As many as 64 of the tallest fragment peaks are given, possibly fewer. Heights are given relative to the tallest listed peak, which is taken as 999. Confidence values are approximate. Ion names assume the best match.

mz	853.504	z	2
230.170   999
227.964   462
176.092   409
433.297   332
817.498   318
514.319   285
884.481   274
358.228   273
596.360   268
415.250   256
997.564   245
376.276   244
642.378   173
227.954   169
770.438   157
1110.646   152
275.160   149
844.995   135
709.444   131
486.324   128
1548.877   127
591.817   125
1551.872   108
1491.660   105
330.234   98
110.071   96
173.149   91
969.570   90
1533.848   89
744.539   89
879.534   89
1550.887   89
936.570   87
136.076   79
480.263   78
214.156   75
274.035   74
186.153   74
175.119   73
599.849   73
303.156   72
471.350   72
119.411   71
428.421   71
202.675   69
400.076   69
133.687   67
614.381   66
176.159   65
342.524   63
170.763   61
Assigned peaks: 230.17 tag ion, 433.30 y2, 514.32 b3, 884.48 b6, 358.23 b1, 596.36 y3, 415.25 b2, 997.56 b7, 376.28 y1, 642.38 b4, 770.44 b5, 1110.65 b8, 845.00 precursor-NH3(2+), 709.44 y4, 486.32 a3, 330.23 a1, 969.57 a7, 936.57 y6, 136.08 immonium Y, 614.38 a4
Suggested sequence: (tmt)-QGVQQNLIYGK(tmt)
Reliability: 99%
Also possible: nothing close
Formula: C71[13C]8H130N18[15N]2O21 | Intensity explained: 55% | Protein's organism: Drosophila melanogaster | Observed mass: 1704.993 Da | Order taken from the database: none

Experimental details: Species sampled: Drosophila melanogaster. Recorded for this sample: material: embryos; time: 18-24 h after egg laying; extract: anti-HA immunoprecipitation; mixed conditions: BRWD3-HA IP and Oregon-R control IP, 3 replicates each. The enzyme used for digestion was trypsin. Instrument: Orbitrap Fusion (fragmentation by HCD).